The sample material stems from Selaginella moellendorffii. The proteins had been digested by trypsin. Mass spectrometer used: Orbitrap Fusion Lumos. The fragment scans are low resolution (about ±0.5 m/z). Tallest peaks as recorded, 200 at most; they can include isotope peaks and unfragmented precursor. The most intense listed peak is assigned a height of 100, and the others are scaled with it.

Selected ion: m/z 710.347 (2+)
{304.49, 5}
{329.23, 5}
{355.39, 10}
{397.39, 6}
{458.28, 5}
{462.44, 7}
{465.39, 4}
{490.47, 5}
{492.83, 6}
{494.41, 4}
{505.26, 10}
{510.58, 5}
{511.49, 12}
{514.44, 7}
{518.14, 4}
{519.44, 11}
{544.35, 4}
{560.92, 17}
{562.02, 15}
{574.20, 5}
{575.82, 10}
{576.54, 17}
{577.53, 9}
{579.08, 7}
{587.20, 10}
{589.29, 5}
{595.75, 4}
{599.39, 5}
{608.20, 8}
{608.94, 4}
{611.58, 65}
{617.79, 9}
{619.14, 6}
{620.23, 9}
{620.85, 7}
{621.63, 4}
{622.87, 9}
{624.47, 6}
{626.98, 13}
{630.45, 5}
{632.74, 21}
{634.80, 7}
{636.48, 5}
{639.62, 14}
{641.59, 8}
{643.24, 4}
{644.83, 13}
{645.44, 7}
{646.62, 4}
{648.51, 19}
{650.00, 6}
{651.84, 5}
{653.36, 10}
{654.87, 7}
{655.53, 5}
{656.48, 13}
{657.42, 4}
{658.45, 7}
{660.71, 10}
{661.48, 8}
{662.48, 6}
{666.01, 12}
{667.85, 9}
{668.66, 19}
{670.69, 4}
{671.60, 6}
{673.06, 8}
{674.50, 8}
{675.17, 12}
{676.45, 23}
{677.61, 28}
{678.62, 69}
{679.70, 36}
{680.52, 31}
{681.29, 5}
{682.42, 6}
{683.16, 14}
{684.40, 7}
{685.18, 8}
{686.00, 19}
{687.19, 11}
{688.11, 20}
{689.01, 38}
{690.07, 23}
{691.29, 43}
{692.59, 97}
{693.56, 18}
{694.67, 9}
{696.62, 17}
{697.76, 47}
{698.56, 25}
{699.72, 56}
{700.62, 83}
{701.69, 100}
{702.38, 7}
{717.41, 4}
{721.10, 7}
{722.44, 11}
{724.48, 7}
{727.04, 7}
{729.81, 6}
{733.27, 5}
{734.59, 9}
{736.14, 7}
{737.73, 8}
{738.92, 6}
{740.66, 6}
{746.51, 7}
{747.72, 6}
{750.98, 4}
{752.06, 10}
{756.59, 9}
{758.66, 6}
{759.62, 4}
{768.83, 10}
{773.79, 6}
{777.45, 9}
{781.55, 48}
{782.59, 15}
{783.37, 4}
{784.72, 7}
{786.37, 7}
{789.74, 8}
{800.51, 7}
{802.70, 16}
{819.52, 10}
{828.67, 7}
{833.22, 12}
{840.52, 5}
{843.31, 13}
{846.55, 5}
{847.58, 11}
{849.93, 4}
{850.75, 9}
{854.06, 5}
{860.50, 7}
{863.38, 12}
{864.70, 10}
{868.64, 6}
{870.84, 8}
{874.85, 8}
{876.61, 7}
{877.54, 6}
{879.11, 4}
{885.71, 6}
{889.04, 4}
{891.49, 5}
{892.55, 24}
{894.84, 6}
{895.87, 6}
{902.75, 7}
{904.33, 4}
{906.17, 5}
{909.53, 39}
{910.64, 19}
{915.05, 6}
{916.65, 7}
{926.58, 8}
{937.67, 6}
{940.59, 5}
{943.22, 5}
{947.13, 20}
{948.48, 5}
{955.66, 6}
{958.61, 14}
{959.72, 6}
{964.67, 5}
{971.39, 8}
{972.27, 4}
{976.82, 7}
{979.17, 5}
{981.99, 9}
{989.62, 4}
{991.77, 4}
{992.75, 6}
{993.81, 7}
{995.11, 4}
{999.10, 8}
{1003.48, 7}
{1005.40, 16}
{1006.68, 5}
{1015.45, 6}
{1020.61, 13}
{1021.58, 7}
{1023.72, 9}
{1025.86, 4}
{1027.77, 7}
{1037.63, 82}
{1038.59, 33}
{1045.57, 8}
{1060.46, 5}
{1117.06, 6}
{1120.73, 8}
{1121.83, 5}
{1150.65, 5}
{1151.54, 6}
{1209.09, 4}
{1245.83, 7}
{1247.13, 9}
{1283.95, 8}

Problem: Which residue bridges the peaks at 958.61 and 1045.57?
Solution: Gap 86.96: serine (S), residue mass 87.03.

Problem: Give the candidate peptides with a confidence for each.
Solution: VGLIQQGM[+15.9949]DSAER
Reliability: secure, 99%

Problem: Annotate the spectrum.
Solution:
a4 355.39
y4 462.44
b5-NH3 494.41
b5 511.49
y9^2 519.44
y11^2 632.74
b6 639.62
b7-H2O 678.62
b7-H2O+i 679.70
b7 696.62
parent-H2O^2 701.69
y6 724.48
y7 781.55
y7+i 782.59
y8 909.53
y8+i 910.64
b9-H2O 940.59
b9 958.61
b9+i 959.72
y9 1037.63
y9+i 1038.59
b10 1045.57
y10 1150.65

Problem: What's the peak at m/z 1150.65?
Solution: The peak at m/z 1150.65 is assigned to y10, which represents the last 10 residues (IQQGMDSAER), charge 1+.

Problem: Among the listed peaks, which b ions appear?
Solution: b5, b6, b7, b9 and b10.